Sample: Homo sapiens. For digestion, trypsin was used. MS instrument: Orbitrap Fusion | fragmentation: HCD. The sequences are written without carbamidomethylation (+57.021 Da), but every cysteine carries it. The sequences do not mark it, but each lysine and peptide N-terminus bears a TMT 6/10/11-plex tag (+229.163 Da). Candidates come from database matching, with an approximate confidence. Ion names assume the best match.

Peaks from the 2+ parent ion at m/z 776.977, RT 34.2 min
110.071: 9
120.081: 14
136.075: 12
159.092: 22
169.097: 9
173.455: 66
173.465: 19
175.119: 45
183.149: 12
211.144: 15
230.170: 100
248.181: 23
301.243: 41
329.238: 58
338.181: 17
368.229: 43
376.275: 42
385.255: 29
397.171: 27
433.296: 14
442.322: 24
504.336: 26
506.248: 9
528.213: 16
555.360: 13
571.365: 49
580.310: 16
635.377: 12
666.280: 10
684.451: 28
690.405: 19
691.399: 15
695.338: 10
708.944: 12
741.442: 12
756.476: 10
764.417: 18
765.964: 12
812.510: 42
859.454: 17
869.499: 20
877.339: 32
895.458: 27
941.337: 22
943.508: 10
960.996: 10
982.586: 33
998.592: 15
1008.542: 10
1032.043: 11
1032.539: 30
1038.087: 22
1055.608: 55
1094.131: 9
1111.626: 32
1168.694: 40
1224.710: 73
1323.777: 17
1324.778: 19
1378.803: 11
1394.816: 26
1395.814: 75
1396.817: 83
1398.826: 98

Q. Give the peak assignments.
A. y1 (175.119), y3 (385.255), y5 (555.360), y6 (741.442), y7 (869.499), y8 (982.586), y9 (1111.626), y10 (1224.710), b1 (329.238), b2 (442.322), b3 (571.365), b4 (684.451), b5 (812.510), b6 (998.592), b7 (1055.608), b8 (1168.694), y3-NH3 (368.229), a1 (301.243), immonium W (159.092), cleaved tag (230.170)

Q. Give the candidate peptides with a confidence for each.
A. VLEIQWGIPIR, 99%

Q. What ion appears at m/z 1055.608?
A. mz=1055.608; ion=b7; description=the first 7 residues (VLEIQWG), charge 1+

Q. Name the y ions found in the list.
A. y1, y3, y5, y6, y7, y8, y9 and y10.

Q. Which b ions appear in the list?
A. b1, b2, b3, b4, b5, b6, b7 and b8.

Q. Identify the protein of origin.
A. Protein SPATA31F1 (SPATA31F1, Q6ZU69), residues 899 to 909.